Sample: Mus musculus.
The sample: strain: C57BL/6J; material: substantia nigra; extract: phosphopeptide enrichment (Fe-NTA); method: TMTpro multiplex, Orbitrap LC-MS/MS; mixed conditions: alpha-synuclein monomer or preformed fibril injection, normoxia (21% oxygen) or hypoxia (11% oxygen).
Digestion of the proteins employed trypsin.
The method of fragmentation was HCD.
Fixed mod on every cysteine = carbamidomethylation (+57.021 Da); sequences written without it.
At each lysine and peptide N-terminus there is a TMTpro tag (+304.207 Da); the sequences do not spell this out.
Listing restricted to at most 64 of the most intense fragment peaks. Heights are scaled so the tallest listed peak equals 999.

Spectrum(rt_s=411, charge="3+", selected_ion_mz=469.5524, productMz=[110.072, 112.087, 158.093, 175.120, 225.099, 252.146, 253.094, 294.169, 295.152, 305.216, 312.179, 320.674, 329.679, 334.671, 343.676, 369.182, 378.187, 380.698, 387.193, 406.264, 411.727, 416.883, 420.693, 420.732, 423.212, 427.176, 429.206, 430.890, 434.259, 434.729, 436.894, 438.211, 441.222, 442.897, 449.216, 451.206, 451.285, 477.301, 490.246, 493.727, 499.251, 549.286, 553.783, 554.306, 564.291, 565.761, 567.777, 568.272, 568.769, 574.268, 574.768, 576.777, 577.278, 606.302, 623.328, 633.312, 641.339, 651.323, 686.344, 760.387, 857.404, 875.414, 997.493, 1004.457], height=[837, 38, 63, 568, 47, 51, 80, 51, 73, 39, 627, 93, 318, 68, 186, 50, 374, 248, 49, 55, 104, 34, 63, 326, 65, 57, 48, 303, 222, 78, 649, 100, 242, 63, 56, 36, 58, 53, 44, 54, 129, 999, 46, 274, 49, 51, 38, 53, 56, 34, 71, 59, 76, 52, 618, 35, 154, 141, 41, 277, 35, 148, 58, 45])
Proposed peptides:
1) EDHS[Phospho]LEHR, probability 99%
Modified residues: phosphorylation on S4
Theoretical neutral mass: 1405.6312 Da
Error: +3.0 ppm
Matched intensity: 73%
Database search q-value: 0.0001
Protein: Gamma-aminobutyric acid receptor-associated protein-like 2 (Gabarapl2, P60521)
Location: 7-14
Precursor neutral mass: 1405.635 Da
Fragment annotation: imm(H) = 110.07; imm(R-NH3) = 112.09; y1-NH3 = 158.09; y1 = 175.12; internal-DH-CO = 225.10; internal-DH = 253.09; y2-H2O = 294.17; y2-NH3 = 295.15; cleaved tag = 305.22; y2 = 312.18; b3-H2O^2 = 334.67; b3^2 = 343.68; b4-H3PO4^2 = 378.19; y6-H3PO4^2 = 380.70; a1 = 406.26; y3-H2O = 423.21; b4^2 = 427.18; b1 = 434.26; b5-H3PO4^2 = 434.73; precursor-H3PO4^3 = 436.89; y7-H3PO4^2 = 438.21; y3 = 441.22; b6-H3PO4^2 = 499.25; b2 = 549.29; y4 = 554.31; b7-H3PO4^2 = 567.78; y5-H3PO4 = 623.33; b3 = 686.34; y6-H3PO4 = 760.39; y7-H3PO4 = 875.41; b6-H3PO4 = 997.49